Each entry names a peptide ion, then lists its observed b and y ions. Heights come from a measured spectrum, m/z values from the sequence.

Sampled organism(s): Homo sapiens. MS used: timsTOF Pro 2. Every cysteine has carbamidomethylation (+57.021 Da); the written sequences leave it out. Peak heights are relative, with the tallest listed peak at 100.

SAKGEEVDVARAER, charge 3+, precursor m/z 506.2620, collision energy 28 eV
287.171 <19.5> [b3+]
351.206 <41.4> [y6++]
408.720 <31.6> [y7++]
458.254 <44.5> [y8++]
473.235 <21.5> [b5+]
522.775 <59.8> [y9++]
571.794 <33.2> [b11++]
587.297 <53.5> [y10++]
602.278 <18.0> [b6+]
607.312 <23.0> [b12++]
615.807 <100.0> [y11++]
671.833 <24.2> [b13++]
679.855 <36.3> [y12++]
701.346 <34.8> [b7+]
701.405 <20.3> [y6+]
816.373 <25.8> [b8+]

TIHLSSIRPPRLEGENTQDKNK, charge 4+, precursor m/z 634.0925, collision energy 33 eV
352.198 <87.8> [b3+]
389.251 <25.6> [y3+]
465.282 <82.2> [b4+]
632.336 <75.5> [y5+]
733.384 <23.3> [y6+]
813.416 <91.1> [y14++]
1015.543 <100.0> [b18++]
1033.491 <43.3> [y9+]

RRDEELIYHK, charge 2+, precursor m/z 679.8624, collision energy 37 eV
428.236 <40.9> [b3+]
447.235 <81.8> [y3+]
557.279 <84.1> [b4+]
673.403 <87.5> [y5+]
686.322 <100.0> [b5+]
799.406 <35.2> [b6+]
912.490 <39.8> [b7+]
931.488 <73.9> [y7+]
1046.515 <64.8> [y8+]
1075.553 <27.3> [b8+]

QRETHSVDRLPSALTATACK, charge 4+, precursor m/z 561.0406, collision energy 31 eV
307.143 <25.7> [y2+]
414.210 <18.6> [b3+]
479.228 <56.6> [y4+]
510.263 <41.6> [y10++]
651.313 <100.0> [y6+]
739.379 <34.5> [b13++]
795.419 <76.1> [y15++]
795.921 <72.6> [b14++]
846.445 <92.0> [b15++]

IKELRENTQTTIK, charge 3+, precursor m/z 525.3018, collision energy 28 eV
242.186 <14.3> [b2+]
260.197 <12.5> [y2+]
361.245 <6.9> [y3+]
371.229 <10.1> [b3+]
462.292 <14.4> [y4+]
545.796 <11.2> [y9++]
556.807 <13.9> [b9++]
590.351 <6.1> [y5+]
602.338 <18.1> [y10++]
607.330 <24.5> [b10++]
657.854 <15.9> [b11++]
666.859 <100.0> [y11++]
691.398 <13.0> [y6+]
730.907 <52.0> [y12++]
805.441 <8.1> [y7+]
883.500 <15.2> [b7+]
934.484 <6.0> [y8+]
984.547 <7.8> [b8+]
1203.669 <1.6> [y10+]
1314.701 <9.0> [b11+]

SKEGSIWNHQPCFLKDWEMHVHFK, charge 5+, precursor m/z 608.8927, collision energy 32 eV
294.181 <34.4> [y2+]
431.240 <53.4> [y3+]
489.230 <36.0> [b5+]
530.309 <4.8> [y4+]
602.314 <11.6> [b6+]
614.782 <28.1> [y9++]
667.367 <21.7> [y5+]
678.830 <15.9> [y10++]
735.372 <15.9> [y11++]
786.357 <100.0> [b13++]
788.394 <25.9> [b7+]
798.408 <39.2> [y6+]
842.899 <36.0> [b14++]
902.437 <16.4> [b8+]
906.946 <42.3> [b15++]
927.451 <19.0> [y7+]
937.447 <66.1> [y14++]
1039.496 <34.4> [b9+]
1057.499 <41.3> [b17++]
1070.006 <35.4> [y16++]
1113.530 <22.2> [y8+]
1122.021 <22.8> [b18++]
1167.554 <11.1> [b10+]
1228.557 <18.0> [y9+]

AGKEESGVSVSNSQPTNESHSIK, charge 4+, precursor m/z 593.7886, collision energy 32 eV
515.246 <68.6> [b5+]
516.254 <86.0> [b11++]
602.278 <40.7> [b6+]
659.299 <75.6> [b7+]
671.323 <100.0> [y12++]
729.347 <88.4> [b15++]
807.890 <72.1> [y15++]
814.405 <84.9> [y7+]
845.400 <61.6> [b9+]
1012.506 <43.0> [y9+]
1122.541 <55.8> [y21++]
1140.564 <48.8> [y10+]
1227.596 <23.3> [y11+]

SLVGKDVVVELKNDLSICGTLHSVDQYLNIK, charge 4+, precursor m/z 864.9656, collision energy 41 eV
608.820 <70.4> [y10++]
634.385 <75.9> [b12++]
650.387 <53.7> [y5+]
798.472 <50.9> [b8+]
848.978 <85.2> [b16++]
880.954 <69.4> [y15++]
992.541 <30.6> [y8+]
1026.583 <55.6> [b10+]
1095.547 <100.0> [y19++]
1139.667 <50.0> [b11+]
1159.594 <71.3> [y20++]
1216.136 <46.3> [y21++]
1216.632 <80.6> [y10+]
1267.762 <60.2> [b12+]

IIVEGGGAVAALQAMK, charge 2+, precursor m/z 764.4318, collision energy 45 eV
227.175 <59.3> [b2+]
326.244 <51.2> [b3+]
349.190 <32.7> [y3+]
455.286 <19.8> [b4+]
477.249 <24.7> [y4+]
569.329 <46.3> [b6+]
590.333 <59.9> [y5+]
626.351 <69.8> [b7+]
661.370 <49.4> [y6+]
697.388 <39.5> [b8+]
732.407 <36.4> [y7+]
796.456 <51.2> [b9+]
831.476 <44.4> [y8+]
902.513 <35.2> [y9+]
959.534 <34.6> [y10+]
1016.556 <26.5> [y11+]
1073.577 <100.0> [y12+]
1179.673 <37.0> [b13+]
1202.620 <56.8> [y13+]
1301.688 <24.1> [y14+]

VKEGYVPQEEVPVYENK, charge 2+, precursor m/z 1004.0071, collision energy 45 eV
390.198 <23.4> [y3+]
553.262 <63.3> [y4+]
676.366 <100.0> [b6+]
749.383 <38.3> [y6+]
848.451 <60.9> [y7+]
1030.520 <47.7> [b9+]
1106.536 <27.3> [y9+]
1159.563 <61.7> [b10+]
1331.648 <23.4> [y11+]
1650.801 <27.3> [y14+]